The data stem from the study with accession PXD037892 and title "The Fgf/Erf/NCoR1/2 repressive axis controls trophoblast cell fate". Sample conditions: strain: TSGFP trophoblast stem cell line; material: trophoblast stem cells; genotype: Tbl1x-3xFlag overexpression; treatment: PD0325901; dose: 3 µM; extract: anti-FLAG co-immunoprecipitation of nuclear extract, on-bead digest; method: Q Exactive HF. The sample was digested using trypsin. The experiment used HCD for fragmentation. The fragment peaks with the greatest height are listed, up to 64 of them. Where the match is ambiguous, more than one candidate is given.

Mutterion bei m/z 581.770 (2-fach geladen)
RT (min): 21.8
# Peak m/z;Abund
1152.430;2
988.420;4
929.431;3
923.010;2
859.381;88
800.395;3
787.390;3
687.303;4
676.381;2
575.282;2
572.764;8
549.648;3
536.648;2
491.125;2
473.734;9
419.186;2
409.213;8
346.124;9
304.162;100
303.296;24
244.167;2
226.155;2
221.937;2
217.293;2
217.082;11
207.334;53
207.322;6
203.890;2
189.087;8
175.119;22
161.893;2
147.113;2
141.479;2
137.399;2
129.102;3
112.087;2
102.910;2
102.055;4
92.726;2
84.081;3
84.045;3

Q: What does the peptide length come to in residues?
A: 9 amino acid residues.

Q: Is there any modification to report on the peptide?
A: No.

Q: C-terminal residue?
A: The residue is arginine (R).

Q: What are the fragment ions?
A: 175.119 [y1], 304.162 [y2], 419.186 [y3], 409.213 [y6^2+], 473.734 [y7^2+], 217.082 [b2], 346.124 [b3], 859.381 [b7], 988.420 [b8], 687.303 [y5-NH3], 800.395 [y6-NH3], 929.431 [y7-NH3], 189.087 [a2], 572.764 [p-H2O^2+], 84.045 [immonium E-H2O], 102.055 [immonium E], 112.087 [immonium R-NH3]

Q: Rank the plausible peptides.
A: SEELERDER [high]

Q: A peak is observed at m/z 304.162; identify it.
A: Peak m/z 304.162 -> y2: the last 2 residues (ER), charge 1+.

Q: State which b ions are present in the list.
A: b2, b3, b7 and b8.